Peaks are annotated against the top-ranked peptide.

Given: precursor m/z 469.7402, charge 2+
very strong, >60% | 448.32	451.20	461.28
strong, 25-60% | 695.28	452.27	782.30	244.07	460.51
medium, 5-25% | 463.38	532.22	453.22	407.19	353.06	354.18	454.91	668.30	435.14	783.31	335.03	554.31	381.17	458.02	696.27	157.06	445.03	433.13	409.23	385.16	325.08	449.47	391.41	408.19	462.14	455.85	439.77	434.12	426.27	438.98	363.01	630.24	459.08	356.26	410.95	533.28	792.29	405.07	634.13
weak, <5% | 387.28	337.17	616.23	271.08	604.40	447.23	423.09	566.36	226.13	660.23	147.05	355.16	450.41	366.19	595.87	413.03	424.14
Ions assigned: 695.28 -> b6, 244.07 -> y2 or a3, 460.51 -> p-H2O^2, 554.31 -> y4, 696.27 -> b6 13C, 385.16 -> b4, 792.29 -> b7, 226.13 -> y2-H2O, 147.05 -> y1
Best match: [Carbamyl]-NGGLYFPK
Chance of being right: 0.60
Precursor neutral mass: 937.466 Da

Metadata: Protein digestion was performed with trypsin. The fragmentation method was CID, and the measurements were made on Orbitrap Fusion. Expect fragment mass errors of up to 0.5 m/z.